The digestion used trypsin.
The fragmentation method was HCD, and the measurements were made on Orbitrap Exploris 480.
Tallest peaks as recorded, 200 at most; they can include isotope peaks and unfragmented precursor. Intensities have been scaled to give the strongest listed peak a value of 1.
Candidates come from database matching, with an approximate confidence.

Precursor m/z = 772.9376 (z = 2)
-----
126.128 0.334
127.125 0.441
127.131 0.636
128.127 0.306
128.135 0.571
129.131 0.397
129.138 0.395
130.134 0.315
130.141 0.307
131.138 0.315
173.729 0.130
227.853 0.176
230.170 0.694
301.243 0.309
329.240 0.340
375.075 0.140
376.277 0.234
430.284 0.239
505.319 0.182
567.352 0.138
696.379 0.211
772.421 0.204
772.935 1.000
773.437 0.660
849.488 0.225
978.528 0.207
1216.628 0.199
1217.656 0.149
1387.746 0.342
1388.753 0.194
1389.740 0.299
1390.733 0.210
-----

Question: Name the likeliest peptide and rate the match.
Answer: [TMT6plex]-VTHEGSTVEK[TMT6plex] 0.99

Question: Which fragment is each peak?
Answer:
* 772.935 = prec^2
* 230.170 = tag ion
* 773.437 = prec^2+i
* 127.131 = tag reporter
* 128.135 = tag reporter
* 127.125 = tag reporter
* 129.131 = tag reporter
* 129.138 = tag reporter
* 329.240 = b1
* 126.128 = tag reporter
* 131.138 = tag reporter
* 130.134 = tag reporter
* 301.243 = a1
* 130.141 = tag reporter
* 128.127 = tag reporter
* 430.284 = b2
* 376.277 = y1
* 849.488 = y6
* 696.379 = b4
* 978.528 = y7
* 1216.628 = y9
* 505.319 = y2
* 567.352 = b3

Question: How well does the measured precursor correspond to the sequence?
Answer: Theoretical m/z 772.9379; mass error -0.3 ppm.

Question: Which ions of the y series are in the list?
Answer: y1, y2, y6, y7 and y9.

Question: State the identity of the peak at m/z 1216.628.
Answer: It is y9 at m/z 1216.628: the last 9 residues (THEGSTVEK), charge 1+.

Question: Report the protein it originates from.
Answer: Immunoglobulin lambda-1 light chain (P0DOX8), residues 199 to 208 (shared; other genes: 6).